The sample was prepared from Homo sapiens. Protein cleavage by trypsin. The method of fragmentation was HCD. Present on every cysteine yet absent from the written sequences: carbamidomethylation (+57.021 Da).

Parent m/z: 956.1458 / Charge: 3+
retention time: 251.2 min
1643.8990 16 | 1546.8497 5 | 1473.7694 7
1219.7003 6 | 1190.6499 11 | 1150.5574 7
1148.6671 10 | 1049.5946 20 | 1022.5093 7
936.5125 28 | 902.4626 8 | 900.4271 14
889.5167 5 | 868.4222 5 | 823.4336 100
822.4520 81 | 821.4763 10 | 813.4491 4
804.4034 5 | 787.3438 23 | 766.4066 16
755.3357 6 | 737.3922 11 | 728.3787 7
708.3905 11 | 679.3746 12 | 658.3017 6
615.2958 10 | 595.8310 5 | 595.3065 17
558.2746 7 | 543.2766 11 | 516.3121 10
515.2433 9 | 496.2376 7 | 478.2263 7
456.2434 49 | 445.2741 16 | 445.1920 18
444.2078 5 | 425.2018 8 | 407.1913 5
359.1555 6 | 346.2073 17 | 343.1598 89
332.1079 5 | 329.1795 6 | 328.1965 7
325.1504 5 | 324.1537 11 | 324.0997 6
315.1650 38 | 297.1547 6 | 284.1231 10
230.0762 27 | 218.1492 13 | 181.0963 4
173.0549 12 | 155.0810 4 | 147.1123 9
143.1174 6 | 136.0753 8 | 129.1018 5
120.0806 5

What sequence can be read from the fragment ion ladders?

The uncharged mass of the precursor at m/z 956.1458 (3+) is 2865.416 Da.

Starting from water plus a proton (19.018), the y series reads from the C-terminus:
y1 147.1123: +128.0945 = K
y2 218.1492: +71.0369 = A
y3 346.2073: +128.0581 = Q
y4 445.2741: +99.0668 = V
y5 516.3121: +71.0380 = A
y6 679.3746: +163.0625 = Y
y7 766.4066: +87.0320 = S
y8 823.4336: +57.0270 = G
y9 936.5125: +113.0789 = L/I
y10 1049.5946: +113.0821 = L/I
y11 1148.6671: +99.0725 = V
y12 1219.7003: +71.0332 = A
y(n) 1546.8497: +327.1494 = residues not identified by this step
y(n) 1643.8990: +97.0493 = P
Intact peptide (MH+) less the final y ion: 1222.52 = residues not identified by this step

b series, read from the N-terminus, starting from a proton (1.007):
b(n) 173.0549: +172.0476 = a gap (could be D + G, in either order)
b(n) 230.0762: +57.0213 = G
b(n) 343.1598: +113.0836 = L/I
b(n) 456.2434: +113.0836 = L/I
b(n) 543.2766: +87.0332 = S
b(n) 658.3017: +115.0251 = D
b(n) 787.3438: +129.0421 = E
b(n) 900.4271: +113.0833 = L/I

The complement of y 1643.8990 lies 323.10 from b 900.4271: a gap (could be C(+57.02) + Y, in either order)

What the steps support is [gap 172.0476]GLLSDEL[gap 323.10]P[gap 327.1494]AVLLGSYAVQAK; they leave the rest open. Read L as L or I.

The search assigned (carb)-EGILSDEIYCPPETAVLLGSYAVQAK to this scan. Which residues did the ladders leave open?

172.0476: (carb)-E, 172.048 by calculation
323.10: YC(cam), 323.094 by calculation
327.1494: PET, 327.143 by calculation
Peptide mass: 2865.411 Da (calculated).

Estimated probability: 99%
Fragment assignments: 129.1018: y1-H2O, 136.0753: Y immonium, 147.1123: y1, 173.0549: b1, 218.1492: y2, 230.0762: b2, 315.1650: a3, 324.0997: int YC, 324.1537: int PPE, 325.1504: b3-H2O, 328.1965: y3-H2O, 329.1795: y3-NH3, 332.1079: int SDE, 343.1598: b3, 346.2073: y3, 425.2018: int PPET, 445.1920: int LSDE, 445.2741: y4, 456.2434: b4, 496.2376: int PPETA, 516.3121: y5, 543.2766: b5, 595.3065: int PPETAV, 658.3017: b6, 679.3746: y6, 766.4066: y7, 787.3438: b7, 813.4491: y16-H2O++, 822.4520: y16++, 823.4336: y8, 900.4271: b8, 902.4626: y17++, 936.5125: y9, 1049.5946: y10, 1148.6671: y11, 1219.7003: y12, 1546.8497: y15, 1643.8990: y16